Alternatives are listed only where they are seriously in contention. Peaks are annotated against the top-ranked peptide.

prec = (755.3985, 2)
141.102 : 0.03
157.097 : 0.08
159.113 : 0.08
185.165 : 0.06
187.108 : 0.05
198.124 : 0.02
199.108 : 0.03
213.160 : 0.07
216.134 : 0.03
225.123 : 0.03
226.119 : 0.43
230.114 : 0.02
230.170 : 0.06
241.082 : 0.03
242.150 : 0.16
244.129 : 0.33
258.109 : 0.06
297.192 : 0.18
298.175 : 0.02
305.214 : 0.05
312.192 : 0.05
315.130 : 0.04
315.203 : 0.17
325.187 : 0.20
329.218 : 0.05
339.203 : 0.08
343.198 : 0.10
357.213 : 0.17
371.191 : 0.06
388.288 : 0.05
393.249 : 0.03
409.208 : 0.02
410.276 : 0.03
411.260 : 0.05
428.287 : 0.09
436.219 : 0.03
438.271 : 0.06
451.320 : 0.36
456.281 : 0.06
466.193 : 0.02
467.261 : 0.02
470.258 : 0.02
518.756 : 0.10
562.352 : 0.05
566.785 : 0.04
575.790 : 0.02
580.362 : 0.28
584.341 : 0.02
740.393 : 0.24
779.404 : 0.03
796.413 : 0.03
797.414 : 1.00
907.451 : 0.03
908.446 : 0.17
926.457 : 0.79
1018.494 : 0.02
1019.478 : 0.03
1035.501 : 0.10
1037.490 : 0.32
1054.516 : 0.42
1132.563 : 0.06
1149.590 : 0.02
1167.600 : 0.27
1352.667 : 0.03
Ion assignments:
| m/z | ion |
|---|---|
| 157.097 | b2 |
| 159.113 | internal-SV-CO |
| 185.165 | internal-VL-CO |
| 187.108 | internal-SV |
| 213.160 | internal-VL |
| 216.134 | a3 |
| 226.119 | b3-H2O |
| 230.114 | internal-QE-CO |
| 242.150 | internal-LQ |
| 244.129 | b3 |
| 258.109 | internal-QE |
| 305.214 | intact tag |
| 315.130 | internal-QEG |
| 315.203 | a4 |
| 325.187 | b4-H2O |
| 343.198 | b4 |
| 357.213 | internal-GSVL |
| 371.191 | internal-LQE |
| 428.287 | a5 |
| 438.271 | b5-H2O |
| 451.320 | y1 |
| 456.281 | b5 |
| 470.258 | internal-VLQE |
| 518.756 | y6-H2O²⁺ |
| 562.352 | y2-H2O |
| 575.790 | y7-NH3²⁺ |
| 580.362 | y2 |
| 584.341 | b6 |
| 740.393 | y3 |
| 779.404 | y4-H2O |
| 797.414 | y4 |
| 908.446 | y5-H2O |
| 926.457 | y5 |
| 1037.490 | y6-NH3 |
| 1054.516 | y6 |
| 1149.590 | y7-H2O |
| 1167.600 | y7 |
Suggested sequence: VGSVLQEGC(cam)EK(tmtpro), very strong, 99%
Modified residues: carbamidomethylation on C9 and a TMTpro tag on K11
Molecular formula: C57[13C]7H109N15[15N]2O22S
Calculated mass: 1508.7829 Da
Mass error: -0.3 ppm
Cleavages seen: 9 of 10
Source protein: Succinate dehydrogenase [ubiquinone] flavoprotein subunit, mitochondrial (Sdha, Q920L2)
Residues: 520-530
Species: Rattus norvegicus
Precursor neutral mass: 1508.782 Da
Residues whose order the peaks leave open: V1-G2

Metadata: The sample analysed here came from Rattus norvegicus. The sample: material: hippocampus; time: young adult (8 weeks old at start); tmt mix: ethanol gavage and water gavage rats; fraction: 12. The proteins had been digested by trypsin. Note that the instrument was Q Exactive HF.